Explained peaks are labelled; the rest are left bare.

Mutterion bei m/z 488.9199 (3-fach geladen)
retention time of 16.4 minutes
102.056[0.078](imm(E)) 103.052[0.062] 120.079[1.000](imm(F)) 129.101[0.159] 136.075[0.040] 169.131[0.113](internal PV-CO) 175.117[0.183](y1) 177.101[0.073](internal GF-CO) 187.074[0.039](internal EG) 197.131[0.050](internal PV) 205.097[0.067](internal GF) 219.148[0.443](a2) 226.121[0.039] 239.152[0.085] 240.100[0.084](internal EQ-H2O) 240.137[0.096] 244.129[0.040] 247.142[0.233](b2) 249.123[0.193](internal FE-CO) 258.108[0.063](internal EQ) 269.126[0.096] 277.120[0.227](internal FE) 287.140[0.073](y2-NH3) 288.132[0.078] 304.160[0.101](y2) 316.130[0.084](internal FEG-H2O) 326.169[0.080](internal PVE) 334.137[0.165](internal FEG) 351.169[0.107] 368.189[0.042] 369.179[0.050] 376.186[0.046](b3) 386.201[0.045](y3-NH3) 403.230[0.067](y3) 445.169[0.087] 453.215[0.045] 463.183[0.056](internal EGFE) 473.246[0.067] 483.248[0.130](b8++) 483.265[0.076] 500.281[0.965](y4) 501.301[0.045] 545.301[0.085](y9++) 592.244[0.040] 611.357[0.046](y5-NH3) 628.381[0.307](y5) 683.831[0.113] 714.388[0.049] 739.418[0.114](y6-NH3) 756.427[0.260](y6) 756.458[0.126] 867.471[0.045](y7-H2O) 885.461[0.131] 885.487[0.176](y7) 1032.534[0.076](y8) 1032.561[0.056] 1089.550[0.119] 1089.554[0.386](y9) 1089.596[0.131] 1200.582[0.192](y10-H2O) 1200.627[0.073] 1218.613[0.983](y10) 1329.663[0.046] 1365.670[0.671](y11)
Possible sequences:
* VFEGFEQKPVER [firm, 99%]
Modified residues: none
Elemental formula: C67H101N17O20
Monoisotopic mass: 1463.7409 Da
Share of listed intensity explained: 79%
Bond coverage: 11 of 11
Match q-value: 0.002
Precursor neutral mass: 1463.738 Da
Order not shown by the fragments: none

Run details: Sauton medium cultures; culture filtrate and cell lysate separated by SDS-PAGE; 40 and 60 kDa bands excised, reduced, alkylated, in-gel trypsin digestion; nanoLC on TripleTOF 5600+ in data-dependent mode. Experimental condition: organism: Mycobacterium bovis BCG; medium: Sauton medium; extract: SDS-PAGE gel band, in-gel trypsin digest. Enzyme: trypsin. Measurements were performed with TripleTOF 5600 as the instrument.